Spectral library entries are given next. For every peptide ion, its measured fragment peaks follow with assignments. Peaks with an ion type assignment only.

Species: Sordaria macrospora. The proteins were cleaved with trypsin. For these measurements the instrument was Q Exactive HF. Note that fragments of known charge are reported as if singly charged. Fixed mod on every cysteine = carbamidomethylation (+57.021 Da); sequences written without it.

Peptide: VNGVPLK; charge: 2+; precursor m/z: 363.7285
70.07 [113] = P immonium | 72.08 [999] = V immonium | 84.08 [389] = K-17 immonium |
86.10 [377] = L/I immonium | 101.11 [36] = K immonium | 129.10 [376] = y1-18 |
130.09 [57] = y1-17 | 147.11 [229] = y1 | 169.13 [34] = internal VP-28 |
172.07 [35] = internal NG | 183.15 [88] = internal PL-28 | 186.12 [34] = a2 |
197.09 [51] = b2-17 | 197.13 [12] = internal VP | 211.14 [101] = internal PL |
214.12 [66] = b2 | 242.19 [13] = y2-18 | 254.15 [24] = internal GVP |
260.20 [53] = y2 | 271.14 [81] = b3 | 339.24 [30] = y3-18 |
357.25 [675] = y3 | 513.34 [126] = y5 | 610.36 [97] = y6-17 |
627.38 [158] = y6
Probability: 99%

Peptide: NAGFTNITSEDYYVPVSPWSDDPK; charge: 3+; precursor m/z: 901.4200
186.09 [45] = b2 | 197.13 [74] = internal VP | 226.16 [26] = y2-18 |
243.11 [26] = b3 | 244.17 [213] = y2 | 299.14 [13] = internal YY-28 |
327.13 [14] = internal YY | 332.11 [26] = internal SED | 371.17 [29] = internal SPW |
390.18 [19] = b4 | 433.16 [36] = internal TSED | 491.23 [17] = b5 |
587.26 [16] = b6-18 | 588.24 [24] = b6-17 | 601.23 [232] = internal PWSDD |
605.26 [20] = b6 | 690.36 [13] = a7 | 701.33 [91] = b7-17 |
718.35 [120] = b7 | 747.33 [30] = y6 | 802.37 [47] = b8-17 |
819.39 [47] = b8 | 826.37 [18] = y7-18 | 844.39 [256] = y7 |
931.42 [276] = y8 | 984.43 [16] = y17-17(2+) | 1018.45 [17] = b10-17 |
1030.48 [59] = y9 | 1109.53 [22] = y10-18 | 1127.54 [999] = y10 |
1133.48 [17] = b11-17 | 1150.50 [198] = b11 | 1226.61 [60] = y11 |
1285.58 [26] = a12 | 1295.56 [26] = b12-18 | 1296.55 [66] = b12-17 |
1313.56 [105] = b12 | 1389.67 [17] = y12 | 1476.63 [19] = b13
Probability: 99%

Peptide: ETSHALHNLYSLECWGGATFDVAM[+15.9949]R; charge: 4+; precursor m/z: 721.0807
201.12 [127] = internal SL | 215.14 [101] = internal LE-28 | 221.13 [205] = internal TF-28 |
243.13 [41] = internal LE | 249.12 [102] = internal TF | 263.10 [69] = internal FD |
286.14 [113] = internal DVA | 290.08 [128] = internal EC | 319.12 [92] = internal CW-28 |
329.19 [164] = y3-64 | 347.12 [41] = internal CW | 393.19 [246] = y3 |
428.26 [345] = y4-64 | 492.26 [354] = y4 | 526.23 [100] = b5 |
543.29 [489] = y5-64 | 607.29 [734] = y5 | 621.30 [99] = b6-18 |
639.31 [121] = b6 | 683.84 [87] = b12(2+) | 690.36 [497] = y6-64 |
754.36 [722] = y6 | 776.37 [192] = b7 | 791.41 [731] = y7-64 |
819.38 [113] = b14-18(2+) | 837.40 [57] = y7-18 | 855.40 [701] = y7 |
872.40 [345] = b8-18 | 890.41 [442] = b8 | 919.46 [339] = y9-64 |
926.43 [100] = y8 | 975.50 [226] = a9 | 976.49 [469] = y10-64 |
983.46 [275] = y9 | 985.49 [315] = b9-18 | 1003.50 [663] = b9 |
1022.47 [164] = y10-18 | 1040.48 [358] = y10 | 1148.55 [133] = b10-18 |
1166.56 [454] = b10 | 1235.58 [999] = b11-18 | 1253.59 [659] = b11 |
1348.67 [623] = b12-18 | 1477.70 [227] = b13-18 | 1495.72 [803] = b13 |
1638.73 [125] = b14-17 | 1655.75 [503] = b14
Probability: 99%